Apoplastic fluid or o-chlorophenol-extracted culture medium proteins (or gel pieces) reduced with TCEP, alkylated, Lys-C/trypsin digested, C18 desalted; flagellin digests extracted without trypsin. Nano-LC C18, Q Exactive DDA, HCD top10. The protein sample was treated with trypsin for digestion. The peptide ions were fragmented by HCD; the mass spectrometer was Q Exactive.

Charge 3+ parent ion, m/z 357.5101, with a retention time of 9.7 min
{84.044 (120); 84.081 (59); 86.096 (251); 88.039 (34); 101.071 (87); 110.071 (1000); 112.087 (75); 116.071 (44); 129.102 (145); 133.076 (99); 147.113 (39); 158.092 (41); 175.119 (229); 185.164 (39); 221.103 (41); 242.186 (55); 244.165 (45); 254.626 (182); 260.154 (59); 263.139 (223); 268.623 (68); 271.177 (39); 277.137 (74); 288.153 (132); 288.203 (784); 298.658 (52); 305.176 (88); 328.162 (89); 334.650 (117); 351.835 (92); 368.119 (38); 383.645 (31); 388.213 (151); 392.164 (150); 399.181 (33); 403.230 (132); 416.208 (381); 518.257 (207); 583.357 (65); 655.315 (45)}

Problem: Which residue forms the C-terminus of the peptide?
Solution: Residue: arginine (R).

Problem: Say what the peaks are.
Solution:
m/z 175.119: y1
m/z 288.203: y2
m/z 403.230: y3
m/z 518.257: y4
m/z 655.315: y5
m/z 328.162: y5 2+
m/z 416.208: b3
m/z 277.137: b4 2+
m/z 334.650: b5 2+
m/z 392.164: b6 2+
m/z 158.092: y1-NH3
m/z 271.177: y2-NH3
m/z 399.181: b3-NH3
m/z 268.623: b4-NH3 2+
m/z 260.154: a2
m/z 388.213: a3
m/z 351.835: parent-NH3 3+
m/z 368.119: HDD internal
m/z 84.044: immonium Q-NH3
m/z 86.096: immonium L/I
m/z 88.039: immonium D
m/z 101.071: immonium Q
m/z 110.071: immonium H
m/z 112.087: immonium R-NH3

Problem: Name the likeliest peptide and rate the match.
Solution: RMQHDDIR
Reliability: 99%

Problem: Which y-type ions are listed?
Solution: y1, y2, y3, y4 and y5.

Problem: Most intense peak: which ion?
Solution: m/z: 110.071 | Ion: immonium H | Description: the immonium ion of histidine

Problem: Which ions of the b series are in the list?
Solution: b3, b4, b5 and b6.